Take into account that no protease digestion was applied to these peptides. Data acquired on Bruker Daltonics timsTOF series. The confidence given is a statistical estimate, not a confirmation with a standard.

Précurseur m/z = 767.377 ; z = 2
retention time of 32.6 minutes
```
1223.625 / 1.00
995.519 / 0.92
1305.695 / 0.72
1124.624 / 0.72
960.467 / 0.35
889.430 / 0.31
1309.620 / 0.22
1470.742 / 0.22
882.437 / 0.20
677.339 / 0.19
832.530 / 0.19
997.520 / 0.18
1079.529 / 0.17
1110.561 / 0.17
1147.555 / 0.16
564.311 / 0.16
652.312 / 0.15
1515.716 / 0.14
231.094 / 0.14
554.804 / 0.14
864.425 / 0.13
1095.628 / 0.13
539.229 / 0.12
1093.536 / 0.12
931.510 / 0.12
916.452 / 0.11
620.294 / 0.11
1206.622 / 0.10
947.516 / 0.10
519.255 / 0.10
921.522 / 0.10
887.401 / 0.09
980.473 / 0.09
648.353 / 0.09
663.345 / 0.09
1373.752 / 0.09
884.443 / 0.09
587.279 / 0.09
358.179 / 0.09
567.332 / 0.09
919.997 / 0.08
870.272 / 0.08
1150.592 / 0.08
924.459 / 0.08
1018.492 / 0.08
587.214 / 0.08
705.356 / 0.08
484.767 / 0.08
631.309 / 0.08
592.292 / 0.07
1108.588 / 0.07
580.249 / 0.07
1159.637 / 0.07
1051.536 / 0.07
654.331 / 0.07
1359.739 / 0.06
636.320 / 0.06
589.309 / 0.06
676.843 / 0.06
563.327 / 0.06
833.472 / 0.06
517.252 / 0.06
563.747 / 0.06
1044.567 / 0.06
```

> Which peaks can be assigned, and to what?
519.26 b(4), 539.23 y(4), 554.80 b(9)(2+), 652.31 y(5), 676.84 b(11)(2+), 705.36 b(6)-64, 864.43 b(7)-18, 882.44 b(7), 931.51 b(8)-64, 995.52 b(8), 1108.59 b(9), 1159.64 b(10)-64, 1206.62 b(10)-17, 1223.63 b(10)

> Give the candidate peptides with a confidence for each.
KM(ox)KDSYLILDEY
Certainty: confident

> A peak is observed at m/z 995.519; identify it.
The peak at m/z 995.519 comes from b(8), that is, the first 8 residues (KMKDSYLI), charge 1+.

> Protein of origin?
S-adenosylmethionine-dependent nucleotide dehydratase RSAD2 (RSAD2, Q8WXG1), residues 296 to 307.

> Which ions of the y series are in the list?
y4 and y5.